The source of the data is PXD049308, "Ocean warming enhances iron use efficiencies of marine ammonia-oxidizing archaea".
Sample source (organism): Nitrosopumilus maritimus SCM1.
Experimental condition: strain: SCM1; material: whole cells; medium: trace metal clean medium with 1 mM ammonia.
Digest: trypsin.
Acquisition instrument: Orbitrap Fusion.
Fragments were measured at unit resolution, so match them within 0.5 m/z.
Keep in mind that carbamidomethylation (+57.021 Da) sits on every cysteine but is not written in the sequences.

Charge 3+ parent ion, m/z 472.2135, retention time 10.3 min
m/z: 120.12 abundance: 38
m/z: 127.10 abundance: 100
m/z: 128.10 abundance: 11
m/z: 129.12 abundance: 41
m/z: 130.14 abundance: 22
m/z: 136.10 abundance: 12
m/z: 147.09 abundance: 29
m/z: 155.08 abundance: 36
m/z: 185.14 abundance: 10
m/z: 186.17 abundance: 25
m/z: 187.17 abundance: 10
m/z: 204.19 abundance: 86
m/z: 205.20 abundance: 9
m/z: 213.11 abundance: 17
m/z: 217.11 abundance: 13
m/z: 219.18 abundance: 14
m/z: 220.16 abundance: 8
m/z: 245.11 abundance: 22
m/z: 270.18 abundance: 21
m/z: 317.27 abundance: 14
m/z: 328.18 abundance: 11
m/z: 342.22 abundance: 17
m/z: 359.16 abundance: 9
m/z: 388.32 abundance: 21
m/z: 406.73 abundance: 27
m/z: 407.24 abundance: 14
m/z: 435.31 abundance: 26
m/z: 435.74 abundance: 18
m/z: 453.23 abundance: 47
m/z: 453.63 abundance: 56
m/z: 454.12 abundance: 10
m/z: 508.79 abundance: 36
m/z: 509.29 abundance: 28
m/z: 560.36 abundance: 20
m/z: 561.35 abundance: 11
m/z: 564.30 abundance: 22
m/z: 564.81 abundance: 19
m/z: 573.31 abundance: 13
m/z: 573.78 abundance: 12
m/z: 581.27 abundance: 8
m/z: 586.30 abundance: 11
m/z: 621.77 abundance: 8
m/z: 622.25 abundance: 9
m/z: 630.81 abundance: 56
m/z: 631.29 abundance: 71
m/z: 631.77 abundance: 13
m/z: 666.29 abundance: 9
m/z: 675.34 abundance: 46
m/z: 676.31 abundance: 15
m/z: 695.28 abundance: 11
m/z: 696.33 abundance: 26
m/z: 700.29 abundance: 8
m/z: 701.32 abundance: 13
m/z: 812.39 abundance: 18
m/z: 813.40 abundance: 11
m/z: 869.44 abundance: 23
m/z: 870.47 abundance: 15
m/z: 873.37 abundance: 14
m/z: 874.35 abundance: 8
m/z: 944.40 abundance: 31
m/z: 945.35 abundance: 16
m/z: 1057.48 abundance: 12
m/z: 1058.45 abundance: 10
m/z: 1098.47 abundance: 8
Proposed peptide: GPDEFGHDGDAIGK
How sure: 0.99
Molecular formula: C60H87N17O23
Intensity explained: 56%
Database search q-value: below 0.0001
Protein match: Phosphoglycerate mutase (Nmar_0537, A9A220)
Species: Nitrosopumilus maritimus
Annotation: 120.12 = immonium F, 127.10 = a2, 129.12 = y1-H2O, 147.09 = y1, 155.08 = b2, 186.17 = y2-H2O, 204.19 = y2, 270.18 = b3, 317.27 = y3, 388.32 = y4, 406.73 = y8++, 435.31 = y9++, 453.63 = y13+++, 508.79 = y10++, 560.36 = y6, 573.31 = y11++, 621.77 = y12-H2O++, 630.81 = y12++, 675.34 = y7, 676.31 = y7 iso1, 812.39 = y8, 813.40 = y8 iso1, 869.44 = y9, 870.47 = y9 iso1, 1098.47 = b11